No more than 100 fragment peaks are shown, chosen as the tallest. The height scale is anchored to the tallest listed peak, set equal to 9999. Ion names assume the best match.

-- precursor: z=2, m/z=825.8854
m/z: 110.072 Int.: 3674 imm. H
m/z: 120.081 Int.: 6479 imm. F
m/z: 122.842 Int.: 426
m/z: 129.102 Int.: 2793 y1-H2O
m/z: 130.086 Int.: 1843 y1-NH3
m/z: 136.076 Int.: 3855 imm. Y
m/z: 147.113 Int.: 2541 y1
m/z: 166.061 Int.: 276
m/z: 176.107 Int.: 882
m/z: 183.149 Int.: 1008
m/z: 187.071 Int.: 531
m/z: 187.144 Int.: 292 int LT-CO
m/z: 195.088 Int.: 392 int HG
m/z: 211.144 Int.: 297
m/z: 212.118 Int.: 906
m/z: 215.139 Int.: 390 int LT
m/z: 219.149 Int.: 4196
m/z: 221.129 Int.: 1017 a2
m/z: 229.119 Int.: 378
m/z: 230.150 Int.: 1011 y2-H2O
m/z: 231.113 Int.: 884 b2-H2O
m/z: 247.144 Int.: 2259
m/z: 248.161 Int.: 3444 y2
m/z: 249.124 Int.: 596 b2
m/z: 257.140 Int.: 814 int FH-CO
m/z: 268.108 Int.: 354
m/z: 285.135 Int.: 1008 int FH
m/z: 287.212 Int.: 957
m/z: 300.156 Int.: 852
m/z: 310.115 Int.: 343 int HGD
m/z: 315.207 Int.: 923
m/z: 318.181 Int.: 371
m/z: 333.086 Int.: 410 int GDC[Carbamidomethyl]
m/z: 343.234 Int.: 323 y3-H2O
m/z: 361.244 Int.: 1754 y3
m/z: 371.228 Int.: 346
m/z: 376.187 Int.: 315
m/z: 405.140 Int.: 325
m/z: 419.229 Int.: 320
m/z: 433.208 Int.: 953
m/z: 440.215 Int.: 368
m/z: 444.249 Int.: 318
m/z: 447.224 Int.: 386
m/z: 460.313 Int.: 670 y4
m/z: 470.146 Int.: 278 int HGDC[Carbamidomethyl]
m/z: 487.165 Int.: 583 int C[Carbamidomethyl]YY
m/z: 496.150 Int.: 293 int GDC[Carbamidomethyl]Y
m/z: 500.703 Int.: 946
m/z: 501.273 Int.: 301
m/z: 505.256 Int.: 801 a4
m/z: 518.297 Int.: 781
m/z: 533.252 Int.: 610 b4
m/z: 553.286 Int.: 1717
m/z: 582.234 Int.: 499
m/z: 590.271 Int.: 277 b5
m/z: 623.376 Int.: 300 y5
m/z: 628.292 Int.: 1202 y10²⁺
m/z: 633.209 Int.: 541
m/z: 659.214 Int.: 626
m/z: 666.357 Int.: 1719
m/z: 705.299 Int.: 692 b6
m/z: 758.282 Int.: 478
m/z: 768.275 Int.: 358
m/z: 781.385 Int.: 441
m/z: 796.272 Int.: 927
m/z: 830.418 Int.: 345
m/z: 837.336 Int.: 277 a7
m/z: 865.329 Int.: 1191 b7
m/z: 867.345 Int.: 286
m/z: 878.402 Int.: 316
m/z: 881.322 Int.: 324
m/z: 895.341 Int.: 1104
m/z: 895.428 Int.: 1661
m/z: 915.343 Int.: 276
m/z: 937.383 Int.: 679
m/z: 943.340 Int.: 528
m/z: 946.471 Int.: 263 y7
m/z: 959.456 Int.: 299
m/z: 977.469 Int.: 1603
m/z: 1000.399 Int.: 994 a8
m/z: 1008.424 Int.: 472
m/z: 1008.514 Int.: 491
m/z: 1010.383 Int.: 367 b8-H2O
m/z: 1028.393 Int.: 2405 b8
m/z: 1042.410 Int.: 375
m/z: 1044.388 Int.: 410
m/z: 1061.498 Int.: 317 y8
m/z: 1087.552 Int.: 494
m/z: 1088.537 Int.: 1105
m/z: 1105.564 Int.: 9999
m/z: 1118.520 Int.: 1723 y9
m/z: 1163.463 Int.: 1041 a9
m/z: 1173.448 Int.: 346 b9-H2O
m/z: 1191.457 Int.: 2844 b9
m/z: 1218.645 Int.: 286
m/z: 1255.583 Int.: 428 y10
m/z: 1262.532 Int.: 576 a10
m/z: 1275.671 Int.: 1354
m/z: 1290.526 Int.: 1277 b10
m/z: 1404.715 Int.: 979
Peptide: FTFHGDC[Carbamidomethyl]YYVLTK
P(correct): 0.99
Alternatives: none
Formula: C78H107N17O21S
Calculated monoisotopic mass: 1649.7548 Da
Bonds covered: 11 of 12
Species: Mus musculus
Precursor neutral mass: 1649.756 Da
Residues the ladder does not order: F1-T2
Another precursor seems to contribute: FVEGLPINDFSREK, charge 2, m/z 825.93; its peaks: b2 = 247.144; b3 = 376.187; b4 = 433.208; y5 = 666.357; y6 = 781.385; y7 = 895.428; y8 = 1008.514; y9 = 1105.564; y10 = 1218.645; y11 = 1275.671; y12 = 1404.715

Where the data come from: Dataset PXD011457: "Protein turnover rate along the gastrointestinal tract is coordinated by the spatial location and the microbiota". The analysed material came from Mus musculus. Sample conditions: fraction: SAX fraction pH 3. The proteins underwent trypsin digestion. The data were collected using HCD fragmentation.